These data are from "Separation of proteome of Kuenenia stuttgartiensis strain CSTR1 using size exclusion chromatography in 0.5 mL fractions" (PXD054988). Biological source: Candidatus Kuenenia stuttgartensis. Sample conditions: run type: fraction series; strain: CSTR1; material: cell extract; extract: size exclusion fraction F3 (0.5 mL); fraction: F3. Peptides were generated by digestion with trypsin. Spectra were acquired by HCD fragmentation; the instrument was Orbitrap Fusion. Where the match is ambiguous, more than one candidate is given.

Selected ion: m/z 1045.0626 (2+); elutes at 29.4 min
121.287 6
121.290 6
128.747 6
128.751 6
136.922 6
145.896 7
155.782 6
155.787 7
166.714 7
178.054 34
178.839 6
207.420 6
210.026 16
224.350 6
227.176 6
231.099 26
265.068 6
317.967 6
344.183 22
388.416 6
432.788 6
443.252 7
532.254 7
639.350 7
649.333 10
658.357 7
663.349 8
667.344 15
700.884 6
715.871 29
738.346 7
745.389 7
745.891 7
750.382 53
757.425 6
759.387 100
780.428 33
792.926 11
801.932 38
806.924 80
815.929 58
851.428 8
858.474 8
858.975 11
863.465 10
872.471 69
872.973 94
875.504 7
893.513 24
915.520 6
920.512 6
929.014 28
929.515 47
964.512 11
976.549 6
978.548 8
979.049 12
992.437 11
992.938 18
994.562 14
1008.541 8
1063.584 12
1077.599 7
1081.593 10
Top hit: TEIVSHLITSPHDSIILVD
P(correct): 0.99
PTMs: none | Formula: C93H153N23O31 | Calculated monoisotopic mass: 2088.1103 Da | Matched intensity: 72% | Bond coverage: 15 of 18 | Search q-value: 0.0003 | Measured neutral mass: 2088.111 Da | Peptide ends: one end was not made by the enzyme
Annotated peaks:
121.287 6 ?
121.290 6 ?
128.747 6 ?
128.751 6 ?
136.922 6 ?
145.896 7 ?
155.782 6 ?
155.787 7 ?
166.714 7 ?
178.054 34 ?
178.839 6 ?
207.420 6 ?
210.026 16 ?
224.350 6 ?
227.176 6 int. LI
231.099 26 b2
265.068 6 ?
317.967 6 ?
344.183 22 b3
388.416 6 ?
432.788 6 ?
443.252 7 b4
532.254 7 ?
639.350 7 a6
649.333 10 b6-H2O
658.357 7 b12++
663.349 8 int. PHDSII
667.344 15 b6
700.884 6 ?
715.871 29 b13++
738.346 7 ?
745.389 7 ?
745.891 7 ?
750.382 53 b14-H2O++
757.425 6 ?
759.387 100 b14++
780.428 33 b7
792.926 11 ?
801.932 38 ?
806.924 80 b15-H2O++
815.929 58 b15++
851.428 8 ?
858.474 8 ?
858.975 11 ?
863.465 10 b16-H2O++
872.471 69 b16++
872.973 94 b16++ isotope
875.504 7 b8-H2O
893.513 24 b8
915.520 6 ?
920.512 6 ?
929.014 28 b17++
929.515 47 b17++ isotope
964.512 11 ?
976.549 6 b9-H2O
978.548 8 b18++
979.049 12 b18++ isotope
992.437 11 ?
992.938 18 ?
994.562 14 b9
1008.541 8 y9
1063.584 12 b10-H2O
1077.599 7 ?
1081.593 10 b10